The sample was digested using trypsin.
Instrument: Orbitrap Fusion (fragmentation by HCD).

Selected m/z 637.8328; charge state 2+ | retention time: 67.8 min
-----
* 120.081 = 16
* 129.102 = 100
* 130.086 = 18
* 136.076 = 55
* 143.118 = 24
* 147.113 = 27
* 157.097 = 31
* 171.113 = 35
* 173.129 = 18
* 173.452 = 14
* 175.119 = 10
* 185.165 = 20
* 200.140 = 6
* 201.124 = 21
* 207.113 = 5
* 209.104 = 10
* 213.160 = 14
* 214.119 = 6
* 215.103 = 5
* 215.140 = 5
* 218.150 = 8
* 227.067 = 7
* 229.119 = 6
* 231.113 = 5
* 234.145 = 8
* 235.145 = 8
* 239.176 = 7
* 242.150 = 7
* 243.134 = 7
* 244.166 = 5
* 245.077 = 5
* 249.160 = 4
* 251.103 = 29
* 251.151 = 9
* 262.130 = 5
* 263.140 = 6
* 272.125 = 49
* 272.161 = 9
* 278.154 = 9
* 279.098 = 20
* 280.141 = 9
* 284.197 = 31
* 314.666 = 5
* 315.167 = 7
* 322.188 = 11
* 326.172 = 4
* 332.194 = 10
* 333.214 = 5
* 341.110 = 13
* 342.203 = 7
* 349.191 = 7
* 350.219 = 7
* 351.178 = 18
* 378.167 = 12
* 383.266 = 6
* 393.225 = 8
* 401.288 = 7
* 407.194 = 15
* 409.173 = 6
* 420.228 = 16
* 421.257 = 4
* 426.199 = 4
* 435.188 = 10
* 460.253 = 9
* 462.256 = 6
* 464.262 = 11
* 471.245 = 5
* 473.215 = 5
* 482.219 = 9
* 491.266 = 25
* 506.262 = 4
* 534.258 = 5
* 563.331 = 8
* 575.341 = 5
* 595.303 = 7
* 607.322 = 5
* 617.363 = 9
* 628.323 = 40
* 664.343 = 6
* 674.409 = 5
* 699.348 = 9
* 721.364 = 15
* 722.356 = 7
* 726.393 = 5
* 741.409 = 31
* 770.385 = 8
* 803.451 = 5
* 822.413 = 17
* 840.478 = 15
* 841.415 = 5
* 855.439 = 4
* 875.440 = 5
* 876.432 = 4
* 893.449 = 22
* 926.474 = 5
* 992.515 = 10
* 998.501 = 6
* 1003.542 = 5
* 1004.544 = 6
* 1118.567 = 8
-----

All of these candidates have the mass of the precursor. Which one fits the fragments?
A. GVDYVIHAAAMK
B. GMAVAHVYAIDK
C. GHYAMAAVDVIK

A, which is GVDYVIHAAAMK. Number of matched b and y ions: 17 for A, 1 for B and 1 for C.

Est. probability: 99%
Ion assignments: 129.102 a2, 130.086 y1-NH3, 136.076 imm. Y, 147.113 y1, 157.097 b2, 214.119 internal AAA, 272.125 b3, 278.154 y2, 280.141 internal HAA, 314.666 y6++, 322.188 internal IHA, 349.191 y3, 350.219 internal VIH, 351.178 internal HAAA, 378.167 internal VDY, 393.225 internal IHAA, 407.194 a4, 420.228 y4, 421.257 internal VIHA, 435.188 b4, 491.266 y5, 506.262 a5, 534.258 b5, 628.323 y6, 741.409 y7, 840.478 y8, 855.439 b8, 926.474 b9, 1003.542 y9, 1004.544 y9 M+1, 1118.567 y10